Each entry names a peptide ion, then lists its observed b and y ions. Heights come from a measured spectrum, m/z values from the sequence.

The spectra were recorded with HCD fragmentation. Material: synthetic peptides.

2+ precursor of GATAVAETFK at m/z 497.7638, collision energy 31
-----
(129.066 13) <b2>
(147.113 13) <y1>
(230.114 27) <b3>
(294.181 21) <y2>
(301.151 13) <b4>
(347.692 5) <y6^2>
(395.229 28) <y3>
(400.219 3) <b5>
(433.735 1) <y8^2>
(471.256 1) <b6>
(524.271 18) <y4>
(595.309 93) <y5>
(600.299 1) <b7>
(694.377 100) <y6>
(765.414 46) <y7>
(866.462 13) <y8>
-----

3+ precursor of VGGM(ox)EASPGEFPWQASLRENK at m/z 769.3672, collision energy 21
-----
(147.113 13) <y1>
(157.097 12) <b2>
(261.156 7) <y2>
(361.154 19) <b4>
(473.259 12) <y8^2>
(490.197 22) <b5>
(561.234 27) <b6>
(614.825 20) <y10^2>
(648.266 19) <b7>
(688.359 17) <y11^2>
(829.918 100) <y14^2>
(873.434 72) <y15^2>
(908.952 37) <y16^2>
(945.511 11) <y8>
(973.474 21) <y17^2>
-----

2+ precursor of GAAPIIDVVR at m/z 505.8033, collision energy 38
-----
(129.066 36) <b2>
(175.119 18) <y1>
(200.103 9) <b3>
(274.187 4) <y2>
(297.156 3) <b4>
(357.729 1) <y6^2>
(373.256 37) <y3>
(406.255 22) <y7^2>
(410.240 1) <b5>
(441.774 1) <y8^2>
(488.283 34) <y4>
(601.367 100) <y5>
(714.451 41) <y6>
(811.504 49) <y7>
(882.541 3) <y8>
-----